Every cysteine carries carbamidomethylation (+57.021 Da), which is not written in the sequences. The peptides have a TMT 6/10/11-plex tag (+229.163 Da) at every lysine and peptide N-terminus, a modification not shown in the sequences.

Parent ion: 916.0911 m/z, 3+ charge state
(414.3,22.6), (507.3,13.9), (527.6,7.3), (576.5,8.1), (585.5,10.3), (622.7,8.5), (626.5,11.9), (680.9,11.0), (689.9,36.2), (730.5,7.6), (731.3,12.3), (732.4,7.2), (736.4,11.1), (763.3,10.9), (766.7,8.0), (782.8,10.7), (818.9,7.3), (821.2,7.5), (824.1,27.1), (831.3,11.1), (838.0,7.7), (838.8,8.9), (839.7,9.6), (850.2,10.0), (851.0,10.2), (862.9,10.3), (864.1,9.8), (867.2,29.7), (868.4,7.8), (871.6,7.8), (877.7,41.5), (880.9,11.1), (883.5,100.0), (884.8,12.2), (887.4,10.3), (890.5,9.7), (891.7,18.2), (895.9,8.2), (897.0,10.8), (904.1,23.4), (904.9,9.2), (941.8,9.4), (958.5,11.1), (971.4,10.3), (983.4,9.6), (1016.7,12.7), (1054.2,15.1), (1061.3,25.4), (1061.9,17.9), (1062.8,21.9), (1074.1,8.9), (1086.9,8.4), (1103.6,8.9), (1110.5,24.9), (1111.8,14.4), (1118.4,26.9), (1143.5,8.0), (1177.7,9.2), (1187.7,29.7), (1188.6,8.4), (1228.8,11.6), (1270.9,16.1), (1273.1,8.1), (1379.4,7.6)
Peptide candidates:
- EENQTGPTTT(+79.97)PSDTQDLDMK, 75%
- other, 25%
Measured neutral mass: 2745.251 Da
Labelled peaks: 507.3: y2+; 689.9: y10++; 730.5: b4+; 731.3: y11-H3PO4++; 831.3: b5+ or y12++; 871.6: b6-NH3+; 883.5: parent-H3PO4+++; 884.8: b14++; 958.5: y15++; 1187.7: b9+; 1188.6: b9+ iso1

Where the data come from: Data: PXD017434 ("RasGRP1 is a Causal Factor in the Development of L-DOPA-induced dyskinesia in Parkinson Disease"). Derived from Mus musculus. Conditions of this sample: material: striatum; treatment: L-DOPA; extract: phosphopeptide enrichment (Fe-NTA). Enzymatic digestion was performed using trypsin. Acquisition: CID on Orbitrap Fusion. MS2 resolution: low (0.5 m/z tolerance).